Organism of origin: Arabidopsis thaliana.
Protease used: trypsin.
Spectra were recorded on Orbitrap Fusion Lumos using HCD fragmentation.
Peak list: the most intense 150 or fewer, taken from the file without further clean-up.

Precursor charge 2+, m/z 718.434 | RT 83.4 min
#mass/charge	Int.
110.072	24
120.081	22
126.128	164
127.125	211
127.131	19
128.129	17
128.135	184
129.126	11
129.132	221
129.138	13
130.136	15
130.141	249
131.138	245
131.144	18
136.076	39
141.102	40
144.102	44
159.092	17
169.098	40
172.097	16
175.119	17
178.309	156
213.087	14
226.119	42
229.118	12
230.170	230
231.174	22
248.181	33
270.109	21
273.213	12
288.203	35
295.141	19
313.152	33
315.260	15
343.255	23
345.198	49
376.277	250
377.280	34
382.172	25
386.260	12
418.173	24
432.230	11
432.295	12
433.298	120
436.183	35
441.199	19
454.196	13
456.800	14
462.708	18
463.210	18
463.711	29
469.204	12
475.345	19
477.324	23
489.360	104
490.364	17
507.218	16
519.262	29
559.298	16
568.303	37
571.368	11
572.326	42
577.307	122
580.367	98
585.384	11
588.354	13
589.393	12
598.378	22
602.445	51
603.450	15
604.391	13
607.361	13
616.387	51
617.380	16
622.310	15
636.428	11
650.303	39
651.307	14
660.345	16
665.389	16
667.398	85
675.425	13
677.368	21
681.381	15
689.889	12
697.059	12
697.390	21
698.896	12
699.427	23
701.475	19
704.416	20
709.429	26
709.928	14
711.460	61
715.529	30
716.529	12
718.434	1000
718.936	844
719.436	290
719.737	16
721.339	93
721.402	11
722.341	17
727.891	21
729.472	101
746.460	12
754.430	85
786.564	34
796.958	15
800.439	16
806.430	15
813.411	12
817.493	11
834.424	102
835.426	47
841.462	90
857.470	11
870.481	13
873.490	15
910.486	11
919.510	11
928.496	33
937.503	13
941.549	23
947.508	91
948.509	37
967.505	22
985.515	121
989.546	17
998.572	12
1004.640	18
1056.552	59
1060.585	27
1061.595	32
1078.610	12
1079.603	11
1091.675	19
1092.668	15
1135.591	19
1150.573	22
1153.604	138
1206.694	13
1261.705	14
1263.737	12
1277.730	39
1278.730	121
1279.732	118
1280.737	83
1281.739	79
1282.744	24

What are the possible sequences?
(tmt)-DSSMALLLK(tmt)
Posterior probability: 0.99

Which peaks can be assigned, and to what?
y(1): 376.28
y(2): 489.36
y(3): 602.45
y(4): 715.53
y(5): 786.56
y(7): 1004.64
y(8): 1091.68
b(1): 345.20
b(2): 432.23
b(3): 519.26
b(4): 650.30
b(5): 721.34
b(6): 834.42
b(7): 947.51
b(8): 1060.59
a(4): 622.31
a(6): 806.43
a(7): 919.51
precursor-H2O++: 709.43
precursor++: 718.43
intact tag: 230.17
tag reporter: 126.13
tag reporter: 127.13
tag reporter: 127.13
tag reporter: 128.13
tag reporter: 128.14
tag reporter: 129.13
tag reporter: 129.13
tag reporter: 129.14
tag reporter: 130.14
tag reporter: 130.14
tag reporter: 131.14
tag reporter: 131.14
intact tag isotope: 231.17
y(1) isotope: 377.28
y(2) isotope: 490.36
y(3) isotope: 603.45
b(4) isotope: 651.31
precursor-H2O++ isotope: 709.93
y(4) isotope: 716.53
precursor++ isotope: 718.94
precursor++ 2nd isotope: 719.44
b(5) isotope: 722.34
b(6) isotope: 835.43
b(7) isotope: 948.51
b(8) isotope: 1061.60

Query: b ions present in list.
b1, b2, b3, b4, b5, b6, b7 and b8.

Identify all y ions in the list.
y1, y2, y3, y4, y5, y7 and y8.